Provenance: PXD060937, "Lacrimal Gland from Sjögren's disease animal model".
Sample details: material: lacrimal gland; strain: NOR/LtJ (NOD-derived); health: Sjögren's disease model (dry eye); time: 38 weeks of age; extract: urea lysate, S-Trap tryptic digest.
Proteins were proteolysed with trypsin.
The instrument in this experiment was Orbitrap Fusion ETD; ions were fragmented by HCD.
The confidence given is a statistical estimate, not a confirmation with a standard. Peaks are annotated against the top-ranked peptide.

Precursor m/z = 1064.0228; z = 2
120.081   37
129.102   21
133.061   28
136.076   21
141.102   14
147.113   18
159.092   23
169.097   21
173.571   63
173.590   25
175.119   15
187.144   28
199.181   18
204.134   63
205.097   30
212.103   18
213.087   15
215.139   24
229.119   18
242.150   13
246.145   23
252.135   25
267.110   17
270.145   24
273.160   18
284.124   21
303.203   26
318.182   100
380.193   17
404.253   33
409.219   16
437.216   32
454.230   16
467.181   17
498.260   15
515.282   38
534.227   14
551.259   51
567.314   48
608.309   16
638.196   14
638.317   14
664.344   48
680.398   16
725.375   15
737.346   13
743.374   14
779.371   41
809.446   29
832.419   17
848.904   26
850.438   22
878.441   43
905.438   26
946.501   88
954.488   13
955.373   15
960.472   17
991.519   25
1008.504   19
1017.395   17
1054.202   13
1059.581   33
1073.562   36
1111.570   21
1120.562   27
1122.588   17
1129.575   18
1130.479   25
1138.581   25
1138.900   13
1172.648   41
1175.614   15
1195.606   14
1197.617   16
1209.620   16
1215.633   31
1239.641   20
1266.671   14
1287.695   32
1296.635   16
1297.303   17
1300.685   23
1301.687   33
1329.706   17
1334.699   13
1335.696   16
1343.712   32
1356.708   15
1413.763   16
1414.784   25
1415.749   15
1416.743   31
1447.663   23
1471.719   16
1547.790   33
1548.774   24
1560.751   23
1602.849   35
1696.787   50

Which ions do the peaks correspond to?
| m/z | ion |
|---|---|
| 120.081 | immonium F |
| 129.102 | y1-H2O |
| 136.076 | immonium Y |
| 147.113 | y1 |
| 204.134 | y2 |
| 205.097 | b2 |
| 303.203 | y3 |
| 318.182 | b3 |
| 380.193 | internal IHE |
| 404.253 | y4 |
| 567.314 | y5 |
| 680.398 | y6 |
| 809.446 | y7 |
| 848.904 | y14^2 |
| 905.438 | y15^2 |
| 946.501 | y8 |
| 955.373 | b8 |
| 1059.581 | y9 |
| 1287.695 | y11 |
| 1416.743 | y12 |
| 1447.663 | b12 |
| 1547.790 | y13 |
| 1560.751 | b13 |
| 1696.787 | y14 |

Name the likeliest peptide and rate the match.
FGIIC[+45.9877]MEDLIHEIYTVGK (0.99)

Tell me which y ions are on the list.
y1, y2, y3, y4, y5, y6, y7, y8, y9, y11, y12, y13, y14 and y15.